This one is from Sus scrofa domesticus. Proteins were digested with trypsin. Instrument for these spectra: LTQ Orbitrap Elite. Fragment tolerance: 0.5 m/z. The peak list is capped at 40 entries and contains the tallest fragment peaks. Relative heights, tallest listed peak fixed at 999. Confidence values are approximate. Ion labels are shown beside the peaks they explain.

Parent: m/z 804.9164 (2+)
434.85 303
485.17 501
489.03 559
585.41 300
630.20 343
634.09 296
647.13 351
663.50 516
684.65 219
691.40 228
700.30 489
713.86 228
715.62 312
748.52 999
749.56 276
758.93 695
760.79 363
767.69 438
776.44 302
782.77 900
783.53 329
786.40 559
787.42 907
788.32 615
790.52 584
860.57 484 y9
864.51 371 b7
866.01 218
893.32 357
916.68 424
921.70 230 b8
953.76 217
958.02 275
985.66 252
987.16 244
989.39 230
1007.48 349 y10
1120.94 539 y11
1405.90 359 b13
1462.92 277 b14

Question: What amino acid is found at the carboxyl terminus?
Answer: Glutamine (Q)

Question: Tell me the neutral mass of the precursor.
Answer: That works out to 1607.818 Da: (m/z − 1.00728) × 2.

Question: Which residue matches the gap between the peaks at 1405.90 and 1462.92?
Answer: The gap amounts to 57.02; the matching residue is glycine (G) at residue mass 57.02.

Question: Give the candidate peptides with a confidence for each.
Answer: DILFLFDGSGNLLGQ
Confidence: 99%
Next best: none in contention